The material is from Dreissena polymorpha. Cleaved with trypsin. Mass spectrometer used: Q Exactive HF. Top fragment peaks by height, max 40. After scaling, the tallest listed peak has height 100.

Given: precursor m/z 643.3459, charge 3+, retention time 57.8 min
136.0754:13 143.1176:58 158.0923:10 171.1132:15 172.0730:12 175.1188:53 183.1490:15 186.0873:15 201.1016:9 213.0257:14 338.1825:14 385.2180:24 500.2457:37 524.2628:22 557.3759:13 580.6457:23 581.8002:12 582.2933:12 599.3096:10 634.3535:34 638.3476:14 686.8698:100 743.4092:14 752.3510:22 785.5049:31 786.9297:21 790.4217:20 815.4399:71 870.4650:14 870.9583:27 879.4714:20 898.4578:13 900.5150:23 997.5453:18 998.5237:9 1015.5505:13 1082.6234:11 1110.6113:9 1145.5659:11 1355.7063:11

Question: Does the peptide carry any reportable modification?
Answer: No, nothing to report.

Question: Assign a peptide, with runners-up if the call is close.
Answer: GIQGSLPLSERPALGNYR [90%]

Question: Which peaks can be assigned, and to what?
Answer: 136.0754 imm(Y) | 143.1176 a2 | 158.0923 y1-NH3 | 171.1132 b2 | 172.0730 GN internal | 175.1188 y1 | 186.0873 QG internal | 338.1825 y2 | 581.8002 y10++ | 638.3476 y11++ | 686.8698 y12++ | 743.4092 y13++ | 786.9297 y14++ | 790.4217 y7 | 815.4399 y15++ | 870.4650 y16-H2O++ | 870.9583 y16-NH3++ | 879.4714 y16++ | 1145.5659 y10-NH3 | 1355.7063 y12-NH3

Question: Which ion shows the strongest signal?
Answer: What appears at m/z 686.8698 is y12++, namely the last 12 residues (PLSERPALGNYR), charge 2+.

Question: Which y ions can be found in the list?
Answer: y1, y2, y7, y10, y11, y12, y13, y14, y15 and y16.